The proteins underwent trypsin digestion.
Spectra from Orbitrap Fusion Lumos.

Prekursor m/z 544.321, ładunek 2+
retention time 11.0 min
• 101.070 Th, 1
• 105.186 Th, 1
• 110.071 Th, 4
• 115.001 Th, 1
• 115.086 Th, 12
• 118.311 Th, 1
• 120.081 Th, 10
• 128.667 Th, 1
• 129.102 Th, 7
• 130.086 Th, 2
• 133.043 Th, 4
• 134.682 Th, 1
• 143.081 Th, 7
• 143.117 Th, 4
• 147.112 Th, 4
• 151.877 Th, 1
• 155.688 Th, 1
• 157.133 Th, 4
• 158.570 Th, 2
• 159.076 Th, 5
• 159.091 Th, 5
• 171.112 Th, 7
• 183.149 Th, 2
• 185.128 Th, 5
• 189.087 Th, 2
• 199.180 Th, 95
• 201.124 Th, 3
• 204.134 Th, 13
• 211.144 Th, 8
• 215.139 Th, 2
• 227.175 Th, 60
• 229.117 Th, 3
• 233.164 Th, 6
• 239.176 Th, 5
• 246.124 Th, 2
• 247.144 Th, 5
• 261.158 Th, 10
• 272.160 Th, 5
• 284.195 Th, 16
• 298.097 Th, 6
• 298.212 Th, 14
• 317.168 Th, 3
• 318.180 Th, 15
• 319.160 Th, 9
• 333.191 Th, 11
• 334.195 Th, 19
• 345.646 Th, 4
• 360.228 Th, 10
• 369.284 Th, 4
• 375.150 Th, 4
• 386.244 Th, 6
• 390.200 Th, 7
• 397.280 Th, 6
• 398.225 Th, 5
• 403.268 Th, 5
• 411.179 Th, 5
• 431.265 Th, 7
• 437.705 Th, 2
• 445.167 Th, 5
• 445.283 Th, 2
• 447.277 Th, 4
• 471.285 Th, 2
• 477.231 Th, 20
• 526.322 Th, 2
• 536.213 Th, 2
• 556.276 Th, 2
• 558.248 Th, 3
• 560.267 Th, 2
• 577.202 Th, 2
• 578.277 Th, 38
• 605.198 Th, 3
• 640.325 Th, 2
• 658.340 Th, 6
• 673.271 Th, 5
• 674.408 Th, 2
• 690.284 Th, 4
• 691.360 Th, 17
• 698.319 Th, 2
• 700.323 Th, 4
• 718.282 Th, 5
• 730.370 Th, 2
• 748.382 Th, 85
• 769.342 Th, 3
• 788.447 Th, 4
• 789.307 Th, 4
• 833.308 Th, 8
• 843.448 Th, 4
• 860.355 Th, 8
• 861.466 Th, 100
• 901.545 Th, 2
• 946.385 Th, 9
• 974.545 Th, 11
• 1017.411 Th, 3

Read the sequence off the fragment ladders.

Precursor: m/z 544.321; charge: 2+; neutral mass: 1086.627 Da.

The y ions, taken from the C-terminus, build up from water plus a proton (19.018):
y1 147.112: +128.094 = K
y2 204.134: +57.022 = G
y3 319.160: +115.026 = D
y4 390.200: +71.040 = A
y5 477.231: +87.031 = S
y6 578.277: +101.046 = T
y7 691.360: +113.083 = L/I
y8 748.382: +57.022 = G
y9 861.466: +113.084 = L/I
y10 974.545: +113.079 = L/I
Whole peptide (MH+) minus the last y ion: 113.09 = L/I

For the b series, read from the N-terminus and start from a proton (1.007):
b2 227.175: +226.168 = possibly L/I + L/I
b4 397.280: +170.105 = a gap that may be A + V, or G + L/I (this step gives no order)

Result: LLLGLTSADGK, 1086.628 Da (calculated). Caveat: nothing in these steps tells L from I.

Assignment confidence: 99%
Matched peaks: 129.102 -> y1-H2O+, 130.086 -> y1-NH3+, 143.117 -> int LG-CO, 147.112 -> y1+, 159.076 -> int SA, 171.112 -> int LG, 189.087 -> int TS, 199.180 -> a2+, 204.134 -> y2+, 215.139 -> int LT, 227.175 -> b2+, 272.160 -> int GLT, 284.195 -> int LLG, 319.160 -> y3+, 369.284 -> a4+, 375.150 -> int TSAD, 390.200 -> y4+, 397.280 -> b4+, 477.231 -> y5+, 560.267 -> y6-H2O+, 578.277 -> y6+, 691.360 -> y7+, 730.370 -> y8-H2O+, 748.382 -> y8+, 843.448 -> y9-H2O+, 861.466 -> y9+, 974.545 -> y10+